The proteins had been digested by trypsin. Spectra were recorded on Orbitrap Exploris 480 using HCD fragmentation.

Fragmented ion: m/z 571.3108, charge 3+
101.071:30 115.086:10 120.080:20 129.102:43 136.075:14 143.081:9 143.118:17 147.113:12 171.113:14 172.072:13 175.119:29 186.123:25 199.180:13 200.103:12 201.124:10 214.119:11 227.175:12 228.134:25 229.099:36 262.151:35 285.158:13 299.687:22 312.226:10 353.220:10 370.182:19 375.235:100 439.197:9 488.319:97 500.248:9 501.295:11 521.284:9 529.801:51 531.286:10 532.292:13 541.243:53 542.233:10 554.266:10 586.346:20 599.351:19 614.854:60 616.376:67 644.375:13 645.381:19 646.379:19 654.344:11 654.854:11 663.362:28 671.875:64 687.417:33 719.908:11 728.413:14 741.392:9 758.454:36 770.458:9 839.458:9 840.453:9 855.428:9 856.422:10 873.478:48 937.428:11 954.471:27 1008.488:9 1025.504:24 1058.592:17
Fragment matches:
175.119: y1+ +R
262.151: y2+ +S
375.235: y3+ +I
488.319: y4+ +I
616.376: y5+ +Q
687.417: y6+ +A
758.454: y7+ +A
873.478: y8+ +D
501.295: y9++ +K
1058.592: y10+ +G
529.801: y10++
586.346: y11++ +L
614.854: y12++ +G
671.875: y13++ +N
728.413: y14++ +L
370.182: b3+ +C[Pyro-carbamidomethyl]IL
541.243: b5+ +NG
954.471: b9+
1025.504: b10+ +A
599.351: y5-NH3+
299.687: y5-H2O++
521.284: y10-NH3++
663.362: y13-NH3++
719.908: y14-NH3++
1008.488: b10-NH3+
229.099: a2+
115.086: internal-AA-CO
143.081: internal-AA
143.118: internal-GL-CO
171.113: internal-GL
172.072: internal-NG
186.123: internal-GK
199.180: internal-IL-CO
200.103: internal-AQ
201.124: internal-IS
227.175: internal-IL
228.134: internal-LN
285.158: internal-LNG
101.071: imm Q
Ranking: {"C[Pyro-carbamidomethyl]ILNGLGKDAAQIISR": "75%"}
Observed mass: 1710.911 Da